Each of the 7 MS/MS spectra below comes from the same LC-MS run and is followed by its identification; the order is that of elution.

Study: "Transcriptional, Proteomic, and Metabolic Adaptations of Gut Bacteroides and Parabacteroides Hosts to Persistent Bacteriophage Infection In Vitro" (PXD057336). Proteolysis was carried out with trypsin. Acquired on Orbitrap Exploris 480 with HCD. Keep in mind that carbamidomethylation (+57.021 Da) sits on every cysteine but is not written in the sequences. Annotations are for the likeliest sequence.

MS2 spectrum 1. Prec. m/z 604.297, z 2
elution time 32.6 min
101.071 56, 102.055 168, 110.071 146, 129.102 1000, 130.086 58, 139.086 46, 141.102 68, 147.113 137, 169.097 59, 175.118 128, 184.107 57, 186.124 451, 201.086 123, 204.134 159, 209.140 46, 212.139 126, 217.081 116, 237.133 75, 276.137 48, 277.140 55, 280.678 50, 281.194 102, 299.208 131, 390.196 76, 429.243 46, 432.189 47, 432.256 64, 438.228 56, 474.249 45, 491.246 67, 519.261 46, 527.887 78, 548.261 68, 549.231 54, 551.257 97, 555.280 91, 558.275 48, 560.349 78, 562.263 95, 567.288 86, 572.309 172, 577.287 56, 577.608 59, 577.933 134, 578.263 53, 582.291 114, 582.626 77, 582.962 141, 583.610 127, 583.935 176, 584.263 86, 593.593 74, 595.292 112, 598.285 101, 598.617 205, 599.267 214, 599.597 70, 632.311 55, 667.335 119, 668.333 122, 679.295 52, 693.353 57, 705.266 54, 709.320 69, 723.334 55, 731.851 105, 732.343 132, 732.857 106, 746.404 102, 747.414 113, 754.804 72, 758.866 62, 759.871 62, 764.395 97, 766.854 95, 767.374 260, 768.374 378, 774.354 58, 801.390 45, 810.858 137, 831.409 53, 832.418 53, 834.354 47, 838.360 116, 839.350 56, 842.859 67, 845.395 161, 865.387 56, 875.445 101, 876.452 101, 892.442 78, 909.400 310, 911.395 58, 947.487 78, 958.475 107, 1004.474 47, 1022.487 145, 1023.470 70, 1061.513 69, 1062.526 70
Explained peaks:
147.113,y1 +K
204.134,y2 +G
390.196,y4 +GE
491.246,y5 +T
709.320,y7 +M[Oxidation]A
838.360,y8 +E
909.400,y9 +A
1022.487,y10 +I
186.124,b2 +GK
299.208,b3 +I
1004.474,b10
129.102,y1-H2O
130.086,y1-NH3
845.395,y9-CH4SO
169.097,b2-NH3
281.194,b3-H2O
801.390,b8-NH3
595.292,precursor-H2O²⁺
102.055,immonium E
Top hit: GKIAEM[Oxidation]ATGEGK
Confidence in the match: probable
Alternatives: none in contention

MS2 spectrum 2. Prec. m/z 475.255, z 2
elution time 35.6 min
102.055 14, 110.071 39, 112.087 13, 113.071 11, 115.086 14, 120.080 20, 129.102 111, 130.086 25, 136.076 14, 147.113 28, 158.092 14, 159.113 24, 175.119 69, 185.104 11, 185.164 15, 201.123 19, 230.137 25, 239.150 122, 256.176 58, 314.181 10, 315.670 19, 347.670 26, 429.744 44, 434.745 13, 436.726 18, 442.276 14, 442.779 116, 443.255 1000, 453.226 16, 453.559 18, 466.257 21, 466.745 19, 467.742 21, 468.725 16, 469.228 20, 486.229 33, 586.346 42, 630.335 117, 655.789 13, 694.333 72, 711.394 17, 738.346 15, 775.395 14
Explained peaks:
175.119,y1 +R
694.333,y6
347.670,y6²⁺
256.176,b2 +VR
775.395,b7
158.092,y1-NH3
630.335,y6-CH4SO
315.670,y6-CH4SO²⁺
239.150,b2-NH3
711.394,b7-CH4SO
443.255,precursor-CH4SO²⁺
466.745,precursor-NH3²⁺
112.087,immonium R-NH3
120.080,immonium F
Top hit: VRPGM[Oxidation]FAR
Confidence in the match: probable
Alternatives: none in contention

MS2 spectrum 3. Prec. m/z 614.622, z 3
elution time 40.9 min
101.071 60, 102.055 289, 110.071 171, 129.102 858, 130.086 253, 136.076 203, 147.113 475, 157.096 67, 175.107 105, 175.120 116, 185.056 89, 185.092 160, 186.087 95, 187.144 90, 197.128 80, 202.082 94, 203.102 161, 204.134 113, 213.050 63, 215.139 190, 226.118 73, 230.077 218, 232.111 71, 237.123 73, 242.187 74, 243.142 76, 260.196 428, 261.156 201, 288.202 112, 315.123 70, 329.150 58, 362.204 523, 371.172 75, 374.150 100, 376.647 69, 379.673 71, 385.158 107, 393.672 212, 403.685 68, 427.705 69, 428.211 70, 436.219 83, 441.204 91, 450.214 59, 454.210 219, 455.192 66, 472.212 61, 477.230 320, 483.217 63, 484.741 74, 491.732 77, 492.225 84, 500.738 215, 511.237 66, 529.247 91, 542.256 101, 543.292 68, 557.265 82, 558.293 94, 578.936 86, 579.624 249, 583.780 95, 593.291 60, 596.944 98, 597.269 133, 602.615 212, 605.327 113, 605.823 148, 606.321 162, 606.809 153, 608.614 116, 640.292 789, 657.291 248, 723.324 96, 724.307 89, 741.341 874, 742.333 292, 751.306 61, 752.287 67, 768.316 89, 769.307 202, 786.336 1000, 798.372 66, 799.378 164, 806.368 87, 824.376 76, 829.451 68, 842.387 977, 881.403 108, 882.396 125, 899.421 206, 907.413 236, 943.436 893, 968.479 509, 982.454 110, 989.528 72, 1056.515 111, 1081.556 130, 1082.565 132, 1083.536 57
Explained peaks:
147.113,y1 +K
204.134,y2 +G
261.156,y3 +G
362.204,y4 +T
477.230,y5 +D
640.292,y6 +Y
741.341,y7 +T
371.172,y7²⁺
842.387,y8 +T
943.436,y9 +T
1056.515,y10 +L
230.077,b2 +DN
472.212,b4 +NK
657.291,b6 +GQ
329.150,b6²⁺
786.336,b7 +E
393.672,b7²⁺
899.421,b8 +L
450.214,b8²⁺
500.738,b9²⁺ +T
129.102,y1-H2O
130.086,y1-NH3
723.324,y7-H2O
724.307,y7-NH3
824.376,y8-H2O
213.050,b2-NH3
455.192,b4-NH3
769.307,b7-NH3
385.158,b7-NH3²⁺
881.403,b8-H2O
882.396,b8-NH3
441.204,b8-H2O²⁺
982.454,b9-H2O
491.732,b9-H2O²⁺
492.225,b9-NH3²⁺
542.256,b10-H2O²⁺
202.082,a2
608.614,precursor-H2O³⁺
175.107,int TT-CO
185.092,int TT-H2O
186.087,int GQ
187.144,int LT-CO
197.128,int LT-H2O
203.102,int TT
215.139,int LT
428.211,int GQEL
101.071,immonium Q
102.055,immonium E
136.076,immonium Y
Top hit: DNNKGQELTTTYDTGGK
Confidence in the match: secure
Alternatives: none in contention

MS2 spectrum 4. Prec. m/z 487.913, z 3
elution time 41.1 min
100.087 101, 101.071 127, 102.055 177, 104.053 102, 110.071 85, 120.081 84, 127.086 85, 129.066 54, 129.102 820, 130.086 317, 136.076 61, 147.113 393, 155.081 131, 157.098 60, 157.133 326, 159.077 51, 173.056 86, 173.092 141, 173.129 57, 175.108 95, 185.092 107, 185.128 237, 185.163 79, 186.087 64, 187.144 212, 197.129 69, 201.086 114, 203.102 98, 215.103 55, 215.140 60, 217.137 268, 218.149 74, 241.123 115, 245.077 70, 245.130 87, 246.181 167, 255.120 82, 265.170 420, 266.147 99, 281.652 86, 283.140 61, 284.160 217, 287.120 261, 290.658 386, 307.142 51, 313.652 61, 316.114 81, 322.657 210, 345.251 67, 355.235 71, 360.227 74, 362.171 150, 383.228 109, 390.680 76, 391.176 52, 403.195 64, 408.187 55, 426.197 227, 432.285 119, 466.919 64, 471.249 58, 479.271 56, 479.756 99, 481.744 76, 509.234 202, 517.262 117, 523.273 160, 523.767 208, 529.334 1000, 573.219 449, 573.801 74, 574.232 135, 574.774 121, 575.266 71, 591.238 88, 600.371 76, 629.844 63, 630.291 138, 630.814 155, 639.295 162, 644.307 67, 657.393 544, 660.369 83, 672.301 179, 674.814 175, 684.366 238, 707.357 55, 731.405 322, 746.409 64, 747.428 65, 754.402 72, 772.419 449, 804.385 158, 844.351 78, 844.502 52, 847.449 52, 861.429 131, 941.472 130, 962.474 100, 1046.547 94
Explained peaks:
147.113,y1 +K
246.181,y2 +V
345.251,y3 +V
173.129,y3²⁺
432.285,y4 +S
529.334,y5 +P
265.170,y5²⁺
600.371,y6 +A
657.393,y7 +G
772.419,y8 +D
201.086,b2 +EA
591.238,b5 +KDM[Oxidation]
129.102,y1-H2O
130.086,y1-NH3
754.402,y8-H2O
426.197,b4-H2O
287.120,b5-H2O²⁺
672.301,b6-H2O
844.351,b8-H2O
102.055,a1
173.092,a2
266.147,int PSV-H2O
284.160,int PSV
383.228,int PSVV
104.053,immonium M
Top hit: EAKDM[Oxidation]VDGAPSVVK
Confidence in the match: secure
Alternatives: none in contention

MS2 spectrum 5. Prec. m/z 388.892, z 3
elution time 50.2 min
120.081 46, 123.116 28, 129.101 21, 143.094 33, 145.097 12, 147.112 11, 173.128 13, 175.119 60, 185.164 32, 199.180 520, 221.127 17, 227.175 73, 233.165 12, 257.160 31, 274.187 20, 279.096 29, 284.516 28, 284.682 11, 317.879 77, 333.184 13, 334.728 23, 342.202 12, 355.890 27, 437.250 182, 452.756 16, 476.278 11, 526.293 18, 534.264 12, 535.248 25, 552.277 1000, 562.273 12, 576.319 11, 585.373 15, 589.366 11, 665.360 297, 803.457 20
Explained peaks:
147.112,y1 +K
476.278,y4 +KNS
589.366,y5 +I
803.457,y7 +DV
452.756,y8²⁺ +T
526.293,y9²⁺ +F
129.101,y1-H2O
233.165,a2
120.081,immonium F
Top hit: IFTDVIKNSK
Confidence in the match: probable
Alternatives: none in contention

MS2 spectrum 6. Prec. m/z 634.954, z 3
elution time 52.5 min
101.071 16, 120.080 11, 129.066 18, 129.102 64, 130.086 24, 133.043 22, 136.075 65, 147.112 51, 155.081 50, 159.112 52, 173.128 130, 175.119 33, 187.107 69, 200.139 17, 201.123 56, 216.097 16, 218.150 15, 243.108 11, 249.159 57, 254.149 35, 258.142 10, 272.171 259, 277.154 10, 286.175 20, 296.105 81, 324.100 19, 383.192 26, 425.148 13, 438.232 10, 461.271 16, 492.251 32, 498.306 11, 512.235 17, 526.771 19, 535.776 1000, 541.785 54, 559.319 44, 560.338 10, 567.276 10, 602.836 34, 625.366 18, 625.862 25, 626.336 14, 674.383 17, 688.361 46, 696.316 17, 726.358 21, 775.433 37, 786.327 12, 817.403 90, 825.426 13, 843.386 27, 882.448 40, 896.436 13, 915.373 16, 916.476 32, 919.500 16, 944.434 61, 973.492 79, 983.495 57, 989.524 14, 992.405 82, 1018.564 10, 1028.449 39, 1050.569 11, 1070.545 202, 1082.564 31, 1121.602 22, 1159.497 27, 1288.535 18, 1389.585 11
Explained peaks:
175.119,y1 +R
272.171,y2 +P
129.066,b2 +AG
243.108,b3 +N
915.373,b9-H2O
101.071,a2
136.075,immonium Y
Top hit: AGNTEMIESEYKYDPR
Confidence in the match: probable
Alternatives: none in contention
Probable co-eluting peptide: CYTFEEYQK [z=2] - y1 147.112, b2 324.100, b3 425.148, y3 438.232, y4 567.276, y5 696.316, y6 843.386, y7 944.434

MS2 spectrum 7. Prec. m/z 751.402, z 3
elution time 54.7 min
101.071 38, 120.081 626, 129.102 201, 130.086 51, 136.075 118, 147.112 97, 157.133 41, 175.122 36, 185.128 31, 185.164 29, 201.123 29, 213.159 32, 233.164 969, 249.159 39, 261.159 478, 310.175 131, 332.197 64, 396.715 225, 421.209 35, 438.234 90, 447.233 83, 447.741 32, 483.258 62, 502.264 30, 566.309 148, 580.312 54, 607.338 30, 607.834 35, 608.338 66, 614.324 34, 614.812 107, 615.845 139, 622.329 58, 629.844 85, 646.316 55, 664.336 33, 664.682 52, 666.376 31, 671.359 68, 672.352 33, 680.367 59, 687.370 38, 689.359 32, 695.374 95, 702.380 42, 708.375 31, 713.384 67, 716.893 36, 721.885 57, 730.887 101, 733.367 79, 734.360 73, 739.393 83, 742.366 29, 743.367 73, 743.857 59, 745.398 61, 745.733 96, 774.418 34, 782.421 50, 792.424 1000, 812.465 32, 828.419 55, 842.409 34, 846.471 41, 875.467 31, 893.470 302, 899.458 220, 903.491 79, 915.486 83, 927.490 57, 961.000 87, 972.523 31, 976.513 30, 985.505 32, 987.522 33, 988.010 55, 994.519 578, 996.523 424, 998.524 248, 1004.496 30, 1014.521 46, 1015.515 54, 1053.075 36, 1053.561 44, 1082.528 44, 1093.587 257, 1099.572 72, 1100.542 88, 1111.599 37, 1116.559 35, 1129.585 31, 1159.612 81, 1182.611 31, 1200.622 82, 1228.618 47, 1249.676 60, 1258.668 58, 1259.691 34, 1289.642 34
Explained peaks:
147.112,y1 +K
310.175,y2 +Y
438.234,y3 +Q
608.338,y5 +GL
695.374,y6 +S
792.424,y7 +P
396.715,y7²⁺
893.470,y8 +T
447.233,y8²⁺
994.519,y9 +T
1093.587,y10 +V
1249.676,y12 +GV
782.421,y15²⁺ +GKE
846.471,y16²⁺ +K
903.491,y17²⁺ +N
961.000,y18²⁺ +D
996.523,y19²⁺ +A
664.682,y19³⁺
1053.075,y20²⁺ +L
702.380,y20³⁺
261.159,b2 +FL
332.197,b3 +A
689.359,b6 +DNK
502.264,b9²⁺ +GKE
1159.612,b11 +GV
580.312,b11²⁺
1258.668,b12 +V
629.844,b12²⁺
680.367,b13²⁺ +T
730.887,b14²⁺ +T
129.102,y1-H2O
130.086,y1-NH3
421.209,y3-NH3
774.418,y7-H2O
875.467,y8-H2O
976.513,y9-H2O
987.522,y19-H2O²⁺
988.010,y19-NH3²⁺
985.505,b9-H2O
721.885,b14-H2O²⁺
233.164,a2
745.398,precursor-H2O³⁺
745.733,precursor-NH3³⁺
157.133,int LA-CO
185.128,int LA
201.123,int VT
483.258,int PSGLQ
646.316,int PSGLQY
101.071,immonium Q
120.081,immonium F
136.075,immonium Y
Top hit: FLADNKGKEGVVTTPSGLQYK
Confidence in the match: secure
Alternatives: none in contention